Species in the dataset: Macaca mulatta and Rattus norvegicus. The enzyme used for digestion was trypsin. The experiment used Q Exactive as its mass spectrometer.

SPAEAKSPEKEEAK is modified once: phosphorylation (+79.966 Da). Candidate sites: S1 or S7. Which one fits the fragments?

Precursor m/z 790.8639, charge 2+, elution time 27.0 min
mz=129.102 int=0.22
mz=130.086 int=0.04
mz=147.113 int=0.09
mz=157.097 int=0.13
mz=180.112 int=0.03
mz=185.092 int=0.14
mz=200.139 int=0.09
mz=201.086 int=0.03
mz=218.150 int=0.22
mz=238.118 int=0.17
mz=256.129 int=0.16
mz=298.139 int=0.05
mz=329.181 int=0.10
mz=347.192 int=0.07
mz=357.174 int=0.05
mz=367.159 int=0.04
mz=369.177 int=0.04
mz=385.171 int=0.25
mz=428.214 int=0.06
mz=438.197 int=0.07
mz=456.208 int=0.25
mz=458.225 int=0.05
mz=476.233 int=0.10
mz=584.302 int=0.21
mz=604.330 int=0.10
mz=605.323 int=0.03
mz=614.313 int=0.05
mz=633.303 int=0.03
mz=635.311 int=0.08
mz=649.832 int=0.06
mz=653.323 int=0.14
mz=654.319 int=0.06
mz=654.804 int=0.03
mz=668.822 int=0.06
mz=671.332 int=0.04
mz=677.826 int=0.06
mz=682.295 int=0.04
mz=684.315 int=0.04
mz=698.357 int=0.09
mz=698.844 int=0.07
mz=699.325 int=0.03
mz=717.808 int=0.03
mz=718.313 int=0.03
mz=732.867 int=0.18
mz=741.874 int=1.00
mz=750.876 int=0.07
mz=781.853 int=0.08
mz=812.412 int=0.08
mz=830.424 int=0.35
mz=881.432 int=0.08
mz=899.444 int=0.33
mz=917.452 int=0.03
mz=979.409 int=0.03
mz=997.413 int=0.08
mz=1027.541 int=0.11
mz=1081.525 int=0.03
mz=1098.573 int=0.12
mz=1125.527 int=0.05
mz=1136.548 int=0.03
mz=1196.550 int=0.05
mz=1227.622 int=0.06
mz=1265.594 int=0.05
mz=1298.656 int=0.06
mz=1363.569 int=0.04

The assignment to S7 agrees with b4 at 385.171, b5 at 456.208 and b6 at 584.302, while the assignment to S1 does not. The modification resides on S7; written in full, SPAEAKS(ph)PEKEEAK.

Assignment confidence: almost certain
Fragment assignments:
129.102,y1-H2O
130.086,y1-NH3
147.113,y1
157.097,a2
185.092,b2
200.139,y2-H2O
201.086,internal AE
218.150,y2
238.118,b3-H2O
256.129,b3
298.139,internal PAE
329.181,y3-H2O
347.192,y3
357.174,a4
367.159,b4-H2O
369.177,internal PAEA
385.171,b4
428.214,a5
438.197,b5-H2O
456.208,b5
458.225,y4-H2O
476.233,y4
584.302,b6
604.330,y5
614.313,y11-H3PO4^2+
633.303,b12-H3PO4^2+
649.832,y12-H3PO4^2+
653.323,b7-H3PO4
668.822,b13-H3PO4^2+
682.295,b12^2+
684.315,internal PEKEEA
698.357,y13-H3PO4^2+
717.808,b13^2+
718.313,b13^2+ iso1
741.874,prec-H3PO4^2+
781.853,prec-H2O^2+
812.412,y7-H2O
830.424,y7
899.444,y8-H3PO4
979.409,y8-H2O
997.413,y8
1027.541,y9-H3PO4
1098.573,y10-H3PO4
1136.548,b11-H3PO4
1196.550,y10
1227.622,y11-H3PO4
1265.594,b12-H3PO4
1298.656,y12-H3PO4
1363.569,b12